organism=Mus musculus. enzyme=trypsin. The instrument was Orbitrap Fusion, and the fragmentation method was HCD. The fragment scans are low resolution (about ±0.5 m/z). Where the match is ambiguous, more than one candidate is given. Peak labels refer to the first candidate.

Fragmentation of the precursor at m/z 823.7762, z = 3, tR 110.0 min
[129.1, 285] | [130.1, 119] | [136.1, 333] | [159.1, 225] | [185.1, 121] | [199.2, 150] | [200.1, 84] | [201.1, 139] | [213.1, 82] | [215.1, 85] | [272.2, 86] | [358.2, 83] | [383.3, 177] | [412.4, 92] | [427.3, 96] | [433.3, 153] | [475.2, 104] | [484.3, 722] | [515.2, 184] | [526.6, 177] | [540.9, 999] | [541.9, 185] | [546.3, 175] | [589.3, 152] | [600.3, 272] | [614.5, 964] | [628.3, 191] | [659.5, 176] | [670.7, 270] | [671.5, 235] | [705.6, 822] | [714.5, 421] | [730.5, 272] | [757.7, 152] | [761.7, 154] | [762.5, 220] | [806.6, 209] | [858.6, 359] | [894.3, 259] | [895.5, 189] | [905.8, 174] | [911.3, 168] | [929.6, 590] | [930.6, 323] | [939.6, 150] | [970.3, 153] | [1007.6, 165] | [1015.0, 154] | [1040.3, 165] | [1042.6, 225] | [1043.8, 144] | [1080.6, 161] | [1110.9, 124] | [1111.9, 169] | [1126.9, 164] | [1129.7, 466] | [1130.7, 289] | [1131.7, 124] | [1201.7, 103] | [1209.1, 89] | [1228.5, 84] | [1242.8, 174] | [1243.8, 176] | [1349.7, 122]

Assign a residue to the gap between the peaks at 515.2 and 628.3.
The distance between the peaks is 113.1, which fits the residue mass of leucine or isoleucine (L/I), 113.1.

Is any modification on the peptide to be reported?
No modifications to list.

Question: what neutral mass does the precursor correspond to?
Neutral mass = 3 × (m/z − 1.00728) = 2468.307 Da.

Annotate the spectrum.
m/z 540.9: b10++
m/z 614.5: b11++
m/z 705.6: b13-H2O++
m/z 484.3: b9++
m/z 929.6: y10
m/z 1129.7: y12
m/z 714.5: b13++
m/z 858.6: y9
m/z 930.6: y10 iso1
m/z 1130.7: y12 iso1
m/z 129.1: y1-H2O or a1
m/z 600.3: a6
m/z 730.5: y8
m/z 1042.6: y11
m/z 806.6: b15++
m/z 628.3: b6
m/z 515.2: b5
m/z 383.3: b7++
m/z 659.5: y7
m/z 546.3: y6
m/z 905.8: b17++
m/z 1242.8: y13
m/z 1126.9: b22++
m/z 1080.6: b10
m/z 433.3: y5
m/z 1043.8: y11 iso1
m/z 272.2: b2
m/z 358.2: y4-H2O

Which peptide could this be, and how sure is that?
RDGADIHSDLFISIAQAILGGTAK, 99%